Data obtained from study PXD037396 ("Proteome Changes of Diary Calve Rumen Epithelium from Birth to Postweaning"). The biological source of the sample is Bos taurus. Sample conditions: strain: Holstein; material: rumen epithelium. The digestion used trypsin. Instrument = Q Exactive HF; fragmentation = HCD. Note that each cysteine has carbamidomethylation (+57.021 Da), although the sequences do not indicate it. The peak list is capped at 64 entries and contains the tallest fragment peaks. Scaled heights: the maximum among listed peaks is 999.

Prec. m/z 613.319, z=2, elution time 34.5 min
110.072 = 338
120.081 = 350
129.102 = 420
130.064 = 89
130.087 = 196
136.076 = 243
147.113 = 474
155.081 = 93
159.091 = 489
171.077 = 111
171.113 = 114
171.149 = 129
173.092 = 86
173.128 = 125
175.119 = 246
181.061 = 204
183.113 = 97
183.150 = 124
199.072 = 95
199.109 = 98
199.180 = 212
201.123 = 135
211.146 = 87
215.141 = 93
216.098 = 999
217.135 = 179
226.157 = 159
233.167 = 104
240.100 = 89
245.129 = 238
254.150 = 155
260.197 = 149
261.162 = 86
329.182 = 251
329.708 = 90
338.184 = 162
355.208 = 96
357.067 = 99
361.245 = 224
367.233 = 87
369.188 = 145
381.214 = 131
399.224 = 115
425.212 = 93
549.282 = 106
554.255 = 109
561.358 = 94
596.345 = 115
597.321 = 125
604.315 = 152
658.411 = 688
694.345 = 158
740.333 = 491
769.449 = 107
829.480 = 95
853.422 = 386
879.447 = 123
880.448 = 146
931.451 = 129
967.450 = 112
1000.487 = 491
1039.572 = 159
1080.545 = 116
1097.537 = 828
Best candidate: KPFIWEYSR - 99%
Calculated mass: 1224.6291 Da; Explained intensity: 34%; Source protein: Bifunctional glutamate/proline--tRNA ligase (EPRS1, A0AAA9TMZ2); Protein positions: 417-425
Peak assignments: 1097.537: y8; 1000.487: y7; 740.333: y5; 159.091: imm(W); 853.422: y6; 120.081: imm(F); 175.119: y1; 136.076: imm(Y); 245.129: y2-17; 226.157: b2; 604.315: precursor-18^2+; 554.255: y4; 549.282: y8^2+; 355.208: b3-18; 425.212: y3